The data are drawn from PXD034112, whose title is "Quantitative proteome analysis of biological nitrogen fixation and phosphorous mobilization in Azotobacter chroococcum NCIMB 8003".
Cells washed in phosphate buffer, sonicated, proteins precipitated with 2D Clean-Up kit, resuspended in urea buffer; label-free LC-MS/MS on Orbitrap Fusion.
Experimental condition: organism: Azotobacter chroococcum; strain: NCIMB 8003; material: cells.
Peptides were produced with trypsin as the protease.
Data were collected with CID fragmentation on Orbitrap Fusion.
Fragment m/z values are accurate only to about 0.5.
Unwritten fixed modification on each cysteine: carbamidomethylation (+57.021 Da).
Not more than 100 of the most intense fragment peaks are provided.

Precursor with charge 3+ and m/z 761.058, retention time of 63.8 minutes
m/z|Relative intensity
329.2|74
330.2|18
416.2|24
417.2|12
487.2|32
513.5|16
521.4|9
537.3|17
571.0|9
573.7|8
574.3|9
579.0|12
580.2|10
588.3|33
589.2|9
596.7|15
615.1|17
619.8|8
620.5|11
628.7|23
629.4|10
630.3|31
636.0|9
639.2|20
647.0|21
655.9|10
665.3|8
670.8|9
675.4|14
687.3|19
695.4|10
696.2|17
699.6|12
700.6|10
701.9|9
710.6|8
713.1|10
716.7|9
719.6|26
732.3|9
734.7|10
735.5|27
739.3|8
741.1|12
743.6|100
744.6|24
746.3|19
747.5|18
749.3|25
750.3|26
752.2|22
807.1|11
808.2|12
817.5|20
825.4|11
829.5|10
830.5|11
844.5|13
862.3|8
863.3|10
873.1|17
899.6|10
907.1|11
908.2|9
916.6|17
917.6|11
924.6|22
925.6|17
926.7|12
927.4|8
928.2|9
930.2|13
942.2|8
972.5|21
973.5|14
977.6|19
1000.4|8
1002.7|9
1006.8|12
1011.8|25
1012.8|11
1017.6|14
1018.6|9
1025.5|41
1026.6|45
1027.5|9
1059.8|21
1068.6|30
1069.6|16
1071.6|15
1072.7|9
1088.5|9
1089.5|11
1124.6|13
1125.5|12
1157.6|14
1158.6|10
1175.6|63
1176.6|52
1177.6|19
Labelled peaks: [(1025.5, "y8"), (487.2, "b9++"), (719.6, "y12++"), (1011.8, "b18++"), (924.6, "y7"), (972.5, "b9"), (537.3, "y4"), (873.1, "b16++"), (925.6, "y7 M+1"), (973.5, "b9 M+1"), (1157.6, "b11"), (844.5, "b8"), (930.2, "b17++"), (1124.6, "y9"), (1006.8, "y17++"), (1158.6, "b11 M+1"), (665.3, "y17-H2O+++")]
Candidate: GPDADKFLQGQVTCNLNYLK (90%)
Calculated monoisotopic mass: 2280.1209 Da
Bond coverage: 9 of 19
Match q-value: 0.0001
Order not shown by the fragments: G1-D3, A4-L8, G10-Q11, C14-L16, L19-K20